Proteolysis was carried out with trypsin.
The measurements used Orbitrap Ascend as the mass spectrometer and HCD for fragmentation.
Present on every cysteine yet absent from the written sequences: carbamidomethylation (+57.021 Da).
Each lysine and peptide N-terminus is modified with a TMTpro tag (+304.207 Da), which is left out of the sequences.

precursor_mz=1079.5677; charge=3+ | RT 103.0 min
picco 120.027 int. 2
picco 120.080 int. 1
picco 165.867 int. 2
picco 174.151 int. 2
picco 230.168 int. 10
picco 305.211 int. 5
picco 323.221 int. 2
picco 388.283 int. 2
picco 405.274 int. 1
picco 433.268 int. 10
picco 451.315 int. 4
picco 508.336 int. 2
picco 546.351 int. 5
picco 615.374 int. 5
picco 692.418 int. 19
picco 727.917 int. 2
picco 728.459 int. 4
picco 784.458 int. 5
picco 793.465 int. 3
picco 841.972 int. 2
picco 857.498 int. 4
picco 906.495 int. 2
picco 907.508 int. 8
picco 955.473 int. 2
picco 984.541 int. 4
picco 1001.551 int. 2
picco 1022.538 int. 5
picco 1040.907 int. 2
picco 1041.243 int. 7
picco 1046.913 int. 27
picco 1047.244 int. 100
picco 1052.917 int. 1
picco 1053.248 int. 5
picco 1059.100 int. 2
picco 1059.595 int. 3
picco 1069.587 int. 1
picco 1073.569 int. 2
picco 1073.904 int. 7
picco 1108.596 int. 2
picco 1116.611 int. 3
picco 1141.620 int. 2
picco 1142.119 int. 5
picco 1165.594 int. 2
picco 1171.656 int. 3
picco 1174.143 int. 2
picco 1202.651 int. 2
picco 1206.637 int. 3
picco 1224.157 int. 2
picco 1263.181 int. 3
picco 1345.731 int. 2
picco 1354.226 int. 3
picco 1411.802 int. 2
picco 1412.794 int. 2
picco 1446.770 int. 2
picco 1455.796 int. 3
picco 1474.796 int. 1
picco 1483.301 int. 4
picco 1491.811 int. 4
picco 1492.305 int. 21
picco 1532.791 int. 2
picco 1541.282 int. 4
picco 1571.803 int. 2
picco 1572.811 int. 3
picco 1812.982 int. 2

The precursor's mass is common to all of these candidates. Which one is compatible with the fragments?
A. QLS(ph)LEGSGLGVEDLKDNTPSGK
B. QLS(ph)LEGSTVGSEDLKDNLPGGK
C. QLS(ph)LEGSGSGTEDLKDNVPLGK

Option A.

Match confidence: 0.99
Peak labels:
y1	451.315
y2	508.336
y4	692.418
y5	793.465
y6	907.508
y7	1022.538
y8^2	727.917
y9^2	784.458
y10^2	841.972
y11^2	906.495
y13^2	984.541
y15^2	1069.587
y17^2	1141.620
b1	433.268
b2	546.351
b5	955.473
b16^2	1165.594
b3-H3PO4	615.374
b4-H3PO4	728.459
b5-H3PO4	857.498
b7-H3PO4	1001.551
b9-H3PO4	1171.656
b13-H3PO4	1571.803
b15-H3PO4^2	1059.100
b16-H3PO4^2	1116.611
b18-H3PO4^2	1224.157
a1	405.274
precursor-H3PO4^3	1046.913
precursor-H2O^3	1073.569
intact tag	305.211
b15-H3PO4^2 13C	1059.595
y17^2 13C	1142.119
b13-H3PO4 13C	1572.811